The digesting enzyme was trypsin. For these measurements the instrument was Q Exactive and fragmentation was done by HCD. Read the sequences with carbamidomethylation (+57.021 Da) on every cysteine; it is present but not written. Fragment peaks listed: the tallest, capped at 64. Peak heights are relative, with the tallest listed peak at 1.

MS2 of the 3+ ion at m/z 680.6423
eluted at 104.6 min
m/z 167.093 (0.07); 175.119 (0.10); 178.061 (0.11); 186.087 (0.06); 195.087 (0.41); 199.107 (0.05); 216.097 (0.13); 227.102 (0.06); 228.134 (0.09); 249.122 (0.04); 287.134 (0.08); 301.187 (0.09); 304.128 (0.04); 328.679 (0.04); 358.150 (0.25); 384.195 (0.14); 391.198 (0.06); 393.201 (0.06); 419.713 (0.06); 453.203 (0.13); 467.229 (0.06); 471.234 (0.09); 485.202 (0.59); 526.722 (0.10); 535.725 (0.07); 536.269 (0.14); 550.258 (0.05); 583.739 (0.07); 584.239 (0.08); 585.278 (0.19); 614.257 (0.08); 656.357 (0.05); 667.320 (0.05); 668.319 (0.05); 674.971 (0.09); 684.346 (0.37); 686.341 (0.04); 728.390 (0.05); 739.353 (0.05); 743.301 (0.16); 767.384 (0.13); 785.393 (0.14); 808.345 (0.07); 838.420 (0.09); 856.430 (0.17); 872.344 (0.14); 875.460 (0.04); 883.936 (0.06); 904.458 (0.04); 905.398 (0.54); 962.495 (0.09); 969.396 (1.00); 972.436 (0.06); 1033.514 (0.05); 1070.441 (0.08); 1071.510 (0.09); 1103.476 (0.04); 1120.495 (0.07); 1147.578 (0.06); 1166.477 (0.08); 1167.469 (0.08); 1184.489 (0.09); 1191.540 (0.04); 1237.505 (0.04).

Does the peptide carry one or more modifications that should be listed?
Yes. What should be reported: oxidation on M14.

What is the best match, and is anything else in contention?
GHYLNVTANTPEEM[Oxidation]YER [0.99]

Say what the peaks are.
y1 = 175.119, y3 = 467.229, y4 = 614.257, y5 = 743.301, y6 = 872.344, y7 = 969.396, y7++ = 485.202, y8 = 1070.441, y8++ = 535.725, y9 = 1184.489, b2 = 195.087, b3 = 358.150, b4 = 471.234, b5 = 585.278, b6 = 684.346, b7 = 785.393, b7++ = 393.201, b8 = 856.430, b10++ = 536.269, y2-NH3 = 287.134, y4-CH4SO = 550.258, y6-CH4SO = 808.345, y7-CH4SO = 905.398, y7-CH4SO++ = 453.203, y8-H2O++ = 526.722, y9-CH4SO = 1120.495, y9-H2O = 1166.477, y9-NH3 = 1167.469, y9-H2O++ = 583.739, y9-NH3++ = 584.239, y10-H2O = 1237.505, b6-NH3 = 667.320, b7-H2O = 767.384, b7-H2O++ = 384.195, b8-H2O = 838.420, b8-H2O++ = 419.713, a2 = 167.093, precursor-NH3+++ = 674.971, AN internal = 186.087, TP internal = 199.107, NT internal = 216.097, PE internal = 227.102, LN internal = 228.134, YLN internal = 391.198

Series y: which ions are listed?
y1, y3, y4, y5, y6, y7, y8 and y9.

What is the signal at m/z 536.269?
m/z 536.269 is assigned as b10++, that is, the first 10 residues (GHYLNVTANT), charge 2+.

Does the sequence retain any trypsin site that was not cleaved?
There are none.